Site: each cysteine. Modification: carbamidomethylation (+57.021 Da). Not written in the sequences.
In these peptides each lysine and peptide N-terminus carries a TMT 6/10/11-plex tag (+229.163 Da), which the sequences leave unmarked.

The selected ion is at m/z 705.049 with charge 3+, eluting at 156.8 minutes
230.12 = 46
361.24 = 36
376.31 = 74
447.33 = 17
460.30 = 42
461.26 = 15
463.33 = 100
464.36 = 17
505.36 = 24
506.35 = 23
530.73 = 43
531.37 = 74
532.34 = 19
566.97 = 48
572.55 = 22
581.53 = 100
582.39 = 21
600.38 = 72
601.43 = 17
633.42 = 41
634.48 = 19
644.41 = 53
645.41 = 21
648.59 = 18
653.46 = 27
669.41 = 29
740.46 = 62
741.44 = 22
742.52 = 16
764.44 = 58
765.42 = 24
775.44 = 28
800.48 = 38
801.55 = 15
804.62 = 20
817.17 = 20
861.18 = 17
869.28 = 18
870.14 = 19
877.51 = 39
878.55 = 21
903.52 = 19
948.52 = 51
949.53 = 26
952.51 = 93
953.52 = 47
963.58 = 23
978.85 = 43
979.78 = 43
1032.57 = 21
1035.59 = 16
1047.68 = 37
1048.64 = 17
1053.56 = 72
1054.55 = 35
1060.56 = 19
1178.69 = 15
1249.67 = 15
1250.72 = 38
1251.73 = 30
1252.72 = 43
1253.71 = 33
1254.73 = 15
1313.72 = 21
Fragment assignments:
ion	m/z
y(1)	376.31
y(2)	463.33
y(2) iso1	464.36
y(7)^2	530.73
b(8)-18^2	566.97
y(8)-18^2	572.55
y(8)^2	581.53
y(3)	600.38
y(3) iso1	601.43
b(9)-18^2	648.59
b(3)	653.46
y(4)-18	669.41
b(4)	740.46
b(4) iso1	741.44
y(5)	800.48
y(5) iso1	801.55
y(12)^2	804.62
b(12)-18^2	817.17
y(13)^2	861.18
b(13)^2	869.28
b(6)	952.51
b(6) iso1	953.52
y(6)	963.58
b(7)-18	1035.59
b(7)	1053.56
b(7) iso1	1054.55
y(7)	1060.56
b(9)	1313.72
Best match: YIFSPDTPYISHSK (confident, 99%)
Modified residues: only the fixed ones | Calculated mass: 2112.1297 Da | Protein: Nebulin (Neb, A0A571BF58) | Residues: 5159-5172 | Taxon: Mus musculus | Observed mass: 2112.125 Da | Order taken from the database: P5-D6, I10-S11

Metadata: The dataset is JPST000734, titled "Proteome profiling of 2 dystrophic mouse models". Organism: Mus musculus. Recorded for this sample: strain: C57BL/6 background; material: tibialis anterior muscle; health: mixed: healthy and Duchenne muscular dystrophy models; time: 16 weeks of age; multiplexed genotypes: wild type, mdx, mdx52 (3 mice each). Protease used: trypsin. Data were collected with CID fragmentation on Q Exactive. Fragments were measured at unit resolution, so match them within 0.5 m/z.